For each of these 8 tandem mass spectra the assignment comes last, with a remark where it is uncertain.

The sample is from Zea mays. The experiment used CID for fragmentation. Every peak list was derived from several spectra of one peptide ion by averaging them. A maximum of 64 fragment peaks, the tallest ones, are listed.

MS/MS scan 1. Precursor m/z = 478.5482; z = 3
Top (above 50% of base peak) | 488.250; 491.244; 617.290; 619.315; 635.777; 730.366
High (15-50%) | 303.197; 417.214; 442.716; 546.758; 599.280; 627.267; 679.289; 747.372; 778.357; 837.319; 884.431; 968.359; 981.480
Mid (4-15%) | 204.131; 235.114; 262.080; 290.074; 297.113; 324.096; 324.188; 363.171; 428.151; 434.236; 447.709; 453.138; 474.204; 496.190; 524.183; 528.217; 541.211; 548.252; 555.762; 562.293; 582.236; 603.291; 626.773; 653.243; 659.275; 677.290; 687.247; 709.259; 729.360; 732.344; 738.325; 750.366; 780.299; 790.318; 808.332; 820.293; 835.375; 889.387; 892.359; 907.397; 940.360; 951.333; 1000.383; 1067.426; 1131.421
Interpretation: YC(+57.02)EPHQGAGMVGK (0.99)
Mods: carbamidomethylation on C2
Molecular formula: C60H92N18O19S2
Share of listed intensity explained: 52%
Order taken from the database: A8-G9, G12-K13
Assigned peaks:
y12^2	635.777
y10^2	491.244
y7	619.315
y8	747.372
y9^2	442.716
y10	981.480
y11-18^2	546.758
y4-17	417.214
y9	884.431
y12-17^2	627.267
y3	303.197
b2	324.096
internal C(+57.02)E	290.074
internal PHQGAG	548.252
internal C(+57.02)EPH	524.183
y11^2	555.762
y2	204.131
b9	1000.383
internal PHQ	363.171
internal PH	235.114
internal C(+57.02)E-28	262.080
y6	562.293
b3	453.138
b5	687.247
b10	1131.421
y4	434.236
b7-17^2	428.151
y12-18^2	626.773

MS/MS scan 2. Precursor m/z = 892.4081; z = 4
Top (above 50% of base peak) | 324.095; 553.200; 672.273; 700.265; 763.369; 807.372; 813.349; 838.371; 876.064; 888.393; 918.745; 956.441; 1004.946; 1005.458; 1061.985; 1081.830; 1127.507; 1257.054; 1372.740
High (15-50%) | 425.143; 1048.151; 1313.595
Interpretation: YC(+57.02)TQFIEIC(+57.02)VMLC(+57.02)ADHGPC(+57.02)VSGAHNSIVTAR (0.60)
Assigned peaks:
y27^3	1005.458
y25^3	918.745
y26^3	956.441
b2	324.095
b5	700.265
b4	553.200
y29^3	1081.830
b6	813.349
a5	672.273
y19^2	1004.946
y15^2	763.369
b3	425.143
y28^3	1048.151

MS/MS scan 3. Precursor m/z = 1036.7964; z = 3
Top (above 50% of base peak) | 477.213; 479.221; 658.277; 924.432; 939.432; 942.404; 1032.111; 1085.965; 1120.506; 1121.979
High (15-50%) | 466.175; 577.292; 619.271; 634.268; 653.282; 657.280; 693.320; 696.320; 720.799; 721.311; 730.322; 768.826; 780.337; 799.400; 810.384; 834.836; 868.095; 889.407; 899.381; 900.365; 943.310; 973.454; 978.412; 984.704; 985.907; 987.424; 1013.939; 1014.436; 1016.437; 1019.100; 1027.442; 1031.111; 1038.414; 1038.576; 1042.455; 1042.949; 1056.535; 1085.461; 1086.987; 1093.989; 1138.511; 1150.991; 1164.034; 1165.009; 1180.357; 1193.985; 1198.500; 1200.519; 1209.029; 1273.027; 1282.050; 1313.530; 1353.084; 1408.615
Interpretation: YQSSVQSSASLSSQDLQNNC(+57.02)NSFVAC(+57.02)AR (0.90)
Mods: carbamidomethylation on C20 and carbamidomethylation on C26
Molecular formula: C125H198N40O49S2
Share of listed intensity explained: 38%
Order taken from the database: Y1-S4, V5-Q6, S8-A9, S13-Q14, D15-L16, Q17-N18, N19-C20, S22-V24, A25-R28
Assigned peaks:
y4	477.213
y16^2	942.404
y19^2	1085.965
y8	924.432
b11-18	1120.506
b6	693.320
y17^2	985.907
y18^2 13C	1042.949
b7	780.337
y7	810.384
y14^2	834.836
prec-17^3	1031.111
y10	1198.500
y21^2	1165.009
y18^2	1042.455
y12^2	720.799
y12^2 13C	721.311
y24-17^2	1313.530
b4	466.175
b11	1138.511
y13-17^2	768.826

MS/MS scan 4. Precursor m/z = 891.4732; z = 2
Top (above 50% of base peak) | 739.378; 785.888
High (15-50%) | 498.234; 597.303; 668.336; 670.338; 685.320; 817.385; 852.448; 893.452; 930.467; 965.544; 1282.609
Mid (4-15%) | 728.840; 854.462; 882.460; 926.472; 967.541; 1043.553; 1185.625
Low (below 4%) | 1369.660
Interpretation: VILSSDSDLIAAVDHAR (0.99)
Mods: none
Molecular formula: C76H128N22O27
Share of listed intensity explained: 71%
Order taken from the database: V1-L3, D6-D8, D14-R17
Assigned peaks:
y7	739.378
y6	668.336
b8	817.385
y8	852.448
y9	965.544
y4	498.234
b9	930.467
y13^2	685.320
y5	597.303
y12	1282.609
y14^2	728.840
prec-18^2	882.460
b10	1043.553
b12	1185.625
y13	1369.660

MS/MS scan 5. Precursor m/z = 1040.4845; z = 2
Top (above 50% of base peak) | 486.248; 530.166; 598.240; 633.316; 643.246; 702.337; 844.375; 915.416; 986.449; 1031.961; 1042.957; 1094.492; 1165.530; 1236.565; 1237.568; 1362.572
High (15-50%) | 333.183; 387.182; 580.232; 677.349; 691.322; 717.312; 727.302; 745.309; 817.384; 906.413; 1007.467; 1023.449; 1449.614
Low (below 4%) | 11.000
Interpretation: YFGTEFVAASTNDSTGVASR (0.90)
Mods: none
Molecular formula: C90H134N24O33
Share of listed intensity explained: 60%
Order taken from the database: Y1-E5, N12-D13, S14-V17, A18-R20
Assigned peaks:
y11	1094.492
b7	844.375
b9	986.449
b5	598.240
y13 13C	1237.568
y12	1165.530
y13	1236.565
b8	915.416
prec-17^2	1031.961
y9	906.413
b6	745.309
y10	1007.467
y3	333.183
y7	677.349
b6-18	727.302
b5-18	580.232
a6	717.312

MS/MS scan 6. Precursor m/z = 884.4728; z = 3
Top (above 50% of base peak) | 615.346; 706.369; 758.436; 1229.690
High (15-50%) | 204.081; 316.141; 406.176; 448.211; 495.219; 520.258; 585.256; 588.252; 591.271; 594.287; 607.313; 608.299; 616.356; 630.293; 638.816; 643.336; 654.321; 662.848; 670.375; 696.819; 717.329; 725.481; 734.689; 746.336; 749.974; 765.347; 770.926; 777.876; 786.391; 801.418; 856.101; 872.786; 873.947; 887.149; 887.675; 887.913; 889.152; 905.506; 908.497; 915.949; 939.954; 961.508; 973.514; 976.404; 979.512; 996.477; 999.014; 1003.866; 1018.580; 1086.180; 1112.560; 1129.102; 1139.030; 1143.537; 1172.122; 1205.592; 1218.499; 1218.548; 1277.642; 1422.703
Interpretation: YGSSVLVSSVDSIQPNLFTQILQR (0.90)
Mods: none
Molecular formula: C118H191N31O38
Share of listed intensity explained: 38%
Order taken from the database: Y1-S4, V5-L6, S8-V10, D11-Q14, P15-N16, T19-R24
Assigned peaks:
y10^2	615.346
b7	706.369
y6	758.436
y10	1229.690
y11-18^2	670.375
y7	905.506
y8	1018.580
b14	1422.703
y17^2	973.514
y13-17^2	770.926
b10-18	961.508
internal DSI	316.141
b6	607.313
y20^2	1129.102
b10	979.512

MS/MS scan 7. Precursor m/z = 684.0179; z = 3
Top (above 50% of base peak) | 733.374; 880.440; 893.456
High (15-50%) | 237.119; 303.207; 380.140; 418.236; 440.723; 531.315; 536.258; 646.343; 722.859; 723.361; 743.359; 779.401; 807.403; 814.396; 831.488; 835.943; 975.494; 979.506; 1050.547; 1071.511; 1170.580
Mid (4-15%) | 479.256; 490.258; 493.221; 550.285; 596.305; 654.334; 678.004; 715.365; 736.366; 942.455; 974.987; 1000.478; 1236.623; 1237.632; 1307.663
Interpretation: TYDLLHAWAVFSDLDKR (0.99)
Mods: none
Molecular formula: C95H140N24O27
Share of listed intensity explained: 91%
Order taken from the database: K16-R17
Assigned peaks:
y7	880.440
y6	733.374
y15^2	893.456
b9	1071.511
y12^2 13C	723.361
y12^2	722.859
y5	646.343
a2	237.119
b7	814.396
y8	979.506
y2	303.207
b9^2	536.258
y7^2	440.723
y13^2	779.401
b3	380.140
b10	1170.580
y16^2 13C	975.494
y4	531.315
y9	1050.547
y3	418.236
b6	743.359
y14^2	835.943
y8^2	490.258
b8	1000.478
y16^2	974.987
internal DLLH	479.256
b4	493.221
y11^2	654.334
y6-18	715.365
prec-18^3	678.004
y10 13C	1237.632
y11	1307.663
y10	1236.623

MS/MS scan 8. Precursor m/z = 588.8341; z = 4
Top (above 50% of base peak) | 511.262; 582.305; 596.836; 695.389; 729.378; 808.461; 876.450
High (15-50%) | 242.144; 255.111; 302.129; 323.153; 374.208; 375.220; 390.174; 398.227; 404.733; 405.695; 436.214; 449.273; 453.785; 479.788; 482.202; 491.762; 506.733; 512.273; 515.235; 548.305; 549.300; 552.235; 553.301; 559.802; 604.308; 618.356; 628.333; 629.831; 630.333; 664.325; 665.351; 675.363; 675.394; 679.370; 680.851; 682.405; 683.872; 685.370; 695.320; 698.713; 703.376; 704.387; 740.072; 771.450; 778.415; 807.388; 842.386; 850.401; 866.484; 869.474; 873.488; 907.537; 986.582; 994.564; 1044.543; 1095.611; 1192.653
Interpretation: VAAPQHVLGLSSPTSVLLAHGAAR (0.99)
Mods: none
Molecular formula: C104H174N32O30
Share of listed intensity explained: 45%
Order taken from the database: V1-A3, P4-H6, L8-G9, A22-R24
Assigned peaks:
y8	808.461
y7	695.389
y5	511.262
y12^2	596.836
y6	582.305
y10	994.564
y5 13C	512.273
b6	604.308
y11	1095.611
b9	873.488
y9	907.537
y12	1192.653
b10	986.582
b3	242.144
y4	374.208
y21^3	704.387
y14-17^2	675.363
b7-18	685.370
y11^2	548.305
b7	703.376
y18-17^2	866.484
y12^3	398.227
y14^2	683.872
y8^2	404.733
b21^3	679.370